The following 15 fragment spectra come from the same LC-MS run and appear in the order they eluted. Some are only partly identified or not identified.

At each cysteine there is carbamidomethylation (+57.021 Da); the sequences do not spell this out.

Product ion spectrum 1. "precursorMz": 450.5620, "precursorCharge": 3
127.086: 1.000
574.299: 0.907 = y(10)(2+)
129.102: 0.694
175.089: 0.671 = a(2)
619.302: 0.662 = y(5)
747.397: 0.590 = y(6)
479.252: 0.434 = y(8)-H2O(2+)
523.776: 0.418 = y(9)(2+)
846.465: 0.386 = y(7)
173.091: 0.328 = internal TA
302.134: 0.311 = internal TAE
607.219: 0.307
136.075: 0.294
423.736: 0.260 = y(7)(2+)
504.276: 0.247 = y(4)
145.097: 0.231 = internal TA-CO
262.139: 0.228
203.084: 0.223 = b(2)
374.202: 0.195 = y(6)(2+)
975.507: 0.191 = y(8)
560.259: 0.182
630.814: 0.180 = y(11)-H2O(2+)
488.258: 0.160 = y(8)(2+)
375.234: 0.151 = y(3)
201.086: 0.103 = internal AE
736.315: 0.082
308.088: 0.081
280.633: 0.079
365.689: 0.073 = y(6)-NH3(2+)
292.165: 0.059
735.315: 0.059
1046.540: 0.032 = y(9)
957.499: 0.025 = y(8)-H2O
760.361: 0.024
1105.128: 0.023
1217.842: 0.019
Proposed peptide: AMTAEVKDELSR
Estimated probability: 0.99
Error: -1.1 ppm; Bond coverage: 8 of 11; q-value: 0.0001

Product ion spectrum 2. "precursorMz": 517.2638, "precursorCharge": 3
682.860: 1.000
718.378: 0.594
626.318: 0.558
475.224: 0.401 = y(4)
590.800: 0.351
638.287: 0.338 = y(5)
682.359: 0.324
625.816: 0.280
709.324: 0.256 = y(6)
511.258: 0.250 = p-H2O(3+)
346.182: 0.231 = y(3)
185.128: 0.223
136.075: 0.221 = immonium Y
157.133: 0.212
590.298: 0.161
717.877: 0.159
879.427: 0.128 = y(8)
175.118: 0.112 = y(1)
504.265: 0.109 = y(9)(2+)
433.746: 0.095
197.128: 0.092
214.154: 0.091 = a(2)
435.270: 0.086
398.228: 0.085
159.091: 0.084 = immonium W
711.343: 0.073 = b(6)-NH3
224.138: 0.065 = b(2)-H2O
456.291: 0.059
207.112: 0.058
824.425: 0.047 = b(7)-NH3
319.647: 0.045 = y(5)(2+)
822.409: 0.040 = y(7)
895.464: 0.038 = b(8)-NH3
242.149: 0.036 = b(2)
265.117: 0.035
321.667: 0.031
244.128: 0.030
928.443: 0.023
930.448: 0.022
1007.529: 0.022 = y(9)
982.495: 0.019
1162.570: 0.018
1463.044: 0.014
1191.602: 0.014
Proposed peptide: QLWDKGLAYEGNR
Estimated probability: 0.99
Error: +0.7 ppm; Bond coverage: 9 of 12; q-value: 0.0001

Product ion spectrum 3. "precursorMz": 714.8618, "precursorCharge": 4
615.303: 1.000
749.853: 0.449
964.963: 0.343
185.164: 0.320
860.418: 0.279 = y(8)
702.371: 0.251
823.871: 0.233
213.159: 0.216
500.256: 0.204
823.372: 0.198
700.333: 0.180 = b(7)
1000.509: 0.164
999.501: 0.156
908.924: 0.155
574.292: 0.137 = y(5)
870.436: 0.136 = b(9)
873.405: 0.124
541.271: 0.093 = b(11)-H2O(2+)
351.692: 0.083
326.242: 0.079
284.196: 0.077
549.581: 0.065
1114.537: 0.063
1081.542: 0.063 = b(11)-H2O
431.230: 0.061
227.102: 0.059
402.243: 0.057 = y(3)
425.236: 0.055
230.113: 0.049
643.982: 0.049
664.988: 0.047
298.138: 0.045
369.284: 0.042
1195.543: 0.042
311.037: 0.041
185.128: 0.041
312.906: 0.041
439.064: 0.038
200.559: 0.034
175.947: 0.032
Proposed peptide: RAQASGEVAQTLTQADQQLSAQGDQVR
Estimated probability: 0.60
Close rivals: anything else, 0.40

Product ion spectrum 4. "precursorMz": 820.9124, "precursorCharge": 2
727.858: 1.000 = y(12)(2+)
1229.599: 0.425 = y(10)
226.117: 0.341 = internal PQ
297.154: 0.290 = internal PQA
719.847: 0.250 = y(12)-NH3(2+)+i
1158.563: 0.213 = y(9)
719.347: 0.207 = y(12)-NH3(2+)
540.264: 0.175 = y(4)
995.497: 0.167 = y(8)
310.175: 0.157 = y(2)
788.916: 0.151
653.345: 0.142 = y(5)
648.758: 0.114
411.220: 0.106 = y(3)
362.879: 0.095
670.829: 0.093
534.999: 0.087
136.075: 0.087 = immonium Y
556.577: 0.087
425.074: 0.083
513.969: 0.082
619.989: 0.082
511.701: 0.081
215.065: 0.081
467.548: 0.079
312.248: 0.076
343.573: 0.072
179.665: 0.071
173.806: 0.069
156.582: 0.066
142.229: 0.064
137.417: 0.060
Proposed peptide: VSPQAYNEVIETYK
Estimated probability: 0.99
Error: +0.5 ppm; Bond coverage: 8 of 13; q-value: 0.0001

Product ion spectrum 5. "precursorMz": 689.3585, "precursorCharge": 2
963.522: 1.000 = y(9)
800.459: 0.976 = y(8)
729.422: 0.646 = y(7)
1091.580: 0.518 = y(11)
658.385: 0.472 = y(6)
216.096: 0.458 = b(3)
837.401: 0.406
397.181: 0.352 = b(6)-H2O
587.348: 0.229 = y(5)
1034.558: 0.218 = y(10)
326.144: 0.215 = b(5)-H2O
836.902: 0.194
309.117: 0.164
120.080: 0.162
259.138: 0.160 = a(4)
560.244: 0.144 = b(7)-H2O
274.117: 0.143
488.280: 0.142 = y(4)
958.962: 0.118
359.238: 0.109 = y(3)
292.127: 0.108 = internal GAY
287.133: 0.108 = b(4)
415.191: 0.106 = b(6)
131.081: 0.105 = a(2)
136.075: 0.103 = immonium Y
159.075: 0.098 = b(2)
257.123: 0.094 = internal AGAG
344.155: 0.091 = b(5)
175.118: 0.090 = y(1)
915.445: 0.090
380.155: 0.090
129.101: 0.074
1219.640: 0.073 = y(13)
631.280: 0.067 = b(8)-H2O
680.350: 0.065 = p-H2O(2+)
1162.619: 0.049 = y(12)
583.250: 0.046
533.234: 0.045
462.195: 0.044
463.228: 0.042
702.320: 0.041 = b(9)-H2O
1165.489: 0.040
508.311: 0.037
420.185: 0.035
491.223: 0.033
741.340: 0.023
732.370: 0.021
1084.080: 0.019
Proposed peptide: SAGAGAYAAAVEALR
Estimated probability: 0.99
Error: -1.7 ppm; Bond coverage: 12 of 14; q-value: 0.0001

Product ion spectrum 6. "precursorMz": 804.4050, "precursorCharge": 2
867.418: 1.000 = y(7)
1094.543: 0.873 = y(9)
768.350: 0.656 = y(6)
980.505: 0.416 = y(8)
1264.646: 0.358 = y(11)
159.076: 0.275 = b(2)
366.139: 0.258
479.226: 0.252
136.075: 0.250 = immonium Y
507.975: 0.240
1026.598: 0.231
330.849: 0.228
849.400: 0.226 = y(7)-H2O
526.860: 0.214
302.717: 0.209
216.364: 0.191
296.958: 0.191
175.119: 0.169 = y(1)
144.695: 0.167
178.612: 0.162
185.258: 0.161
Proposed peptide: GTGQGLNLVDSVYER
Estimated probability: 0.99
Error: +0.2 ppm; Bond coverage: 7 of 14; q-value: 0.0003

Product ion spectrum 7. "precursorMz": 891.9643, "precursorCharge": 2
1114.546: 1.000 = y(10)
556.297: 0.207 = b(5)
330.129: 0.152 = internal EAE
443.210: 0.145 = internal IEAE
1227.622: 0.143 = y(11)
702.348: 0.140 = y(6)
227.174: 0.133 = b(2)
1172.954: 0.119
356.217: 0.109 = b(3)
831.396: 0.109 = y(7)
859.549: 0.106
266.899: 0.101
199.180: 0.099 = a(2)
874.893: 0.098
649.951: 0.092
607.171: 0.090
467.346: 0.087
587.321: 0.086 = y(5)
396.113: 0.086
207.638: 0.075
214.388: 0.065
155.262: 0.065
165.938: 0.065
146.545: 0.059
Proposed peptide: LIEAELPSVEDVNAQR
Estimated probability: 0.90
Error: -1.1 ppm; Bond coverage: 7 of 15; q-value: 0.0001

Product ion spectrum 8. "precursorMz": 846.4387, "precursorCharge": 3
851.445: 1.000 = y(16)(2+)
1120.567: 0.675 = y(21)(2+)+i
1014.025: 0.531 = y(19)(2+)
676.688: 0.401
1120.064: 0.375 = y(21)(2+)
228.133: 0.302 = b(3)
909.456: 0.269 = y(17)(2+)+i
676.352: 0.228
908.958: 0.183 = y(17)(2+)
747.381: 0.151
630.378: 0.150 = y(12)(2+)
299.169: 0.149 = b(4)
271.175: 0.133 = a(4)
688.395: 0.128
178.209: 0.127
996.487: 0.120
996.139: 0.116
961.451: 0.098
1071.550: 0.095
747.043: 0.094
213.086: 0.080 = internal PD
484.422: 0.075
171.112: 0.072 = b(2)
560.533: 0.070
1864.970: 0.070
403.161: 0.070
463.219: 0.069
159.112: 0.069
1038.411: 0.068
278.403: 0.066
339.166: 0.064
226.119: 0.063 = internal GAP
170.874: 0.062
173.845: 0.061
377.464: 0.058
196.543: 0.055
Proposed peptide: VAGAPDPLDPDDDAVLRSPPPLGPR
Estimated probability: 0.90
Error: +0.8 ppm; Bond coverage: 7 of 24; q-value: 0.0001

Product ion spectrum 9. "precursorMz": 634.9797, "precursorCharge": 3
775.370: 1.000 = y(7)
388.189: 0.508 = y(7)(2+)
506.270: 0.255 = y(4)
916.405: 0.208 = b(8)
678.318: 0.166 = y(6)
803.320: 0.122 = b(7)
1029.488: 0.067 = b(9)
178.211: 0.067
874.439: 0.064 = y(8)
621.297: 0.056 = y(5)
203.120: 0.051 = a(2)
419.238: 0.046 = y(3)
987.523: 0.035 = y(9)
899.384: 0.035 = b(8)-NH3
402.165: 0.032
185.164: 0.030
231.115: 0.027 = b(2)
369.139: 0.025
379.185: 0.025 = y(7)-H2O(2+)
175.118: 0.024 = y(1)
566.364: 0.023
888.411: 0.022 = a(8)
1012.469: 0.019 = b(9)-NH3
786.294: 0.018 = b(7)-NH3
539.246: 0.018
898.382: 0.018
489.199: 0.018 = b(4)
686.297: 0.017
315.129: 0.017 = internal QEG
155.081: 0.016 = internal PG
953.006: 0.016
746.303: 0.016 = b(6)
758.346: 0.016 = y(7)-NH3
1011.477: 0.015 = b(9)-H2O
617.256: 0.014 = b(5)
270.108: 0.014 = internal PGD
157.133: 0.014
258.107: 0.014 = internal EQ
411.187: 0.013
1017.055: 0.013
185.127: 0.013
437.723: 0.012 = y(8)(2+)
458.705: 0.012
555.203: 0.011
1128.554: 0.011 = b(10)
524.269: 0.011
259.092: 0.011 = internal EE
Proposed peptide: MVEEQEGILVPGDSPFR
Estimated probability: 0.99
Error: -1.1 ppm; Bond coverage: 13 of 16; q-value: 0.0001

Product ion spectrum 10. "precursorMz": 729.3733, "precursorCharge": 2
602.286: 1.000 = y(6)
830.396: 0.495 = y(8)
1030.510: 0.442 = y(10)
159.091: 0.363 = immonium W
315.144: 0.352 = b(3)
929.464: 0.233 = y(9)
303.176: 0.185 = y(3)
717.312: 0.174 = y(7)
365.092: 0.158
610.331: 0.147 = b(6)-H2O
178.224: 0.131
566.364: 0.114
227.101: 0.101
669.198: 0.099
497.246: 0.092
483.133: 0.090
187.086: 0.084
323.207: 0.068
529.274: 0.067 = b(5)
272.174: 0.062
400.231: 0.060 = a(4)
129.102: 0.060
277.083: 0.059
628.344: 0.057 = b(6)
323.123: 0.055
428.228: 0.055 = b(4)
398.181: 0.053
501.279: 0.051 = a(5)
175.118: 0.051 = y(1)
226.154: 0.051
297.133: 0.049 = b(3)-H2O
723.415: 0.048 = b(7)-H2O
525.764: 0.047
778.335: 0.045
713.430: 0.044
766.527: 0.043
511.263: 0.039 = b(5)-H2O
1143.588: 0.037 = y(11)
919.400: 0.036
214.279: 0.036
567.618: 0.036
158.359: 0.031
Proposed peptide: GAWLTVIDPSDGAR
Estimated probability: 0.99
Error: +0.7 ppm; Bond coverage: 8 of 13; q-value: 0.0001

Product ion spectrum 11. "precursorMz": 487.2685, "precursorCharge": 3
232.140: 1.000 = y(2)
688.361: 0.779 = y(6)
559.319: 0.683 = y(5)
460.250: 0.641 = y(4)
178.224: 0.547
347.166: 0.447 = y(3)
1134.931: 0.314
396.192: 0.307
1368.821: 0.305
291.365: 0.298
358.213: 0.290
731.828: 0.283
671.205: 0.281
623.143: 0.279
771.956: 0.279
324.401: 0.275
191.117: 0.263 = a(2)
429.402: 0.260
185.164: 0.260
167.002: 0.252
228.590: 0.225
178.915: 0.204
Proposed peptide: AFGQAIALEVIDGR
Estimated probability: 0.90
Error: +0.4 ppm; Bond coverage: 5 of 13; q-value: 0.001

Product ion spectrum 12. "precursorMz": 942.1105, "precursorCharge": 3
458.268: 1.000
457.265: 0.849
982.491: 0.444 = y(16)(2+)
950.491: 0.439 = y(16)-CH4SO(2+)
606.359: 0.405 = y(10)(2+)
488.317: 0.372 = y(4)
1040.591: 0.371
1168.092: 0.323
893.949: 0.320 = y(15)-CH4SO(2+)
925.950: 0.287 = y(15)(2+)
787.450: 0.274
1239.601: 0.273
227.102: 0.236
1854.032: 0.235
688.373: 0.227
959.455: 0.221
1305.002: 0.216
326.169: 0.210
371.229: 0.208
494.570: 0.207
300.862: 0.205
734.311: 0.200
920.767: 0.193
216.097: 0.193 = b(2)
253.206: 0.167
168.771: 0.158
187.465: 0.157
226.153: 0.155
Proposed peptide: NTDCEQILFM[Oxidation]DDDIRIEPDSILR
Estimated probability: 0.60
Close rivals: anything else, 0.40

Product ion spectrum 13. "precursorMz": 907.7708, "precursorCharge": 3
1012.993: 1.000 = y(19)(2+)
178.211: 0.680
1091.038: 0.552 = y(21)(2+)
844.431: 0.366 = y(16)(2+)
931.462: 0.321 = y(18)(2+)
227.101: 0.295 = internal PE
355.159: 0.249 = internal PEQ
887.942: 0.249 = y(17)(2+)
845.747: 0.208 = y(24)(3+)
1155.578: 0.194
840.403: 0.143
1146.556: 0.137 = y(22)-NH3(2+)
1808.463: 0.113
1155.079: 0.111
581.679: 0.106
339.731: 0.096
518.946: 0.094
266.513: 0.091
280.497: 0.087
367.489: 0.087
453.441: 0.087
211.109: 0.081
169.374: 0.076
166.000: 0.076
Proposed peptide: DAPEQGVYSSPAEAIMAMDRGALSVR
Estimated probability: 0.60
Close rivals: anything else, 0.40

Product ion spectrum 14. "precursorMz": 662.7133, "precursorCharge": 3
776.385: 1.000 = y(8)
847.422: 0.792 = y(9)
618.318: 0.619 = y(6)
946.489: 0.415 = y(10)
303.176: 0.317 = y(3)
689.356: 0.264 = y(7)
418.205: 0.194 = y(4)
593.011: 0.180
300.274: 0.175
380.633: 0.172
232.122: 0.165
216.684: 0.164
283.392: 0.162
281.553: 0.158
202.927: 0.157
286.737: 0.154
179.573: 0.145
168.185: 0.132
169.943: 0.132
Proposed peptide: GVLSTISGLVIVASASIDGAR
Estimated probability: 0.90
Error: +1.2 ppm; Bond coverage: 7 of 20; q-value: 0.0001

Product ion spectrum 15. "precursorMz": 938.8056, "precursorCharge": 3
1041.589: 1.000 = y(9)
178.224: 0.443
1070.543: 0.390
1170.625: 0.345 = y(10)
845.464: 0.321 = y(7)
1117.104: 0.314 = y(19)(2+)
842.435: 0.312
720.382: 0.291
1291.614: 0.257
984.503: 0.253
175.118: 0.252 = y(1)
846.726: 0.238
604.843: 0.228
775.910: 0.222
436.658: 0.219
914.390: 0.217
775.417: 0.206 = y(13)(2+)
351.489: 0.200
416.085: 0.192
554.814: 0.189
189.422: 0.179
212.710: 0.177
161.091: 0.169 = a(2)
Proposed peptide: STDDYTDLQLLHELEPVVETLIDR
Estimated probability: 0.90
Error: -0.8 ppm; Bond coverage: 6 of 23; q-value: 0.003

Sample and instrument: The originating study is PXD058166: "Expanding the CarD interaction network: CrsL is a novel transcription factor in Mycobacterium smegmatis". Source organism: Mycolicibacterium smegmatis. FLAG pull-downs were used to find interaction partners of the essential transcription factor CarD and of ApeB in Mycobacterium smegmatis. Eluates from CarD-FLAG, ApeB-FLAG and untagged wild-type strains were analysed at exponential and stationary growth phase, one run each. Anti-FLAG M2 resin immunoprecipitation from lysates, elution with 3x FLAG peptide, tryptic digestion; nanoLC on Acclaim PepMap100 50 cm column coupled to Orbitrap Fusion Lumos, label-free. Conditions of this sample: material: cells; genotype: ApeB-FLAG; treatment: anhydrotetracycline induction; dose: 10 ng/mL anhydrotetracycline; time: stationary phase (24 h); medium: Middlebrook 7H9 with 0.2% glycerol and 0.05% Tween 80; extract: anti-FLAG immunoprecipitation eluate. Peptides were generated by digestion with trypsin. Setup: Orbitrap Fusion Lumos, HCD.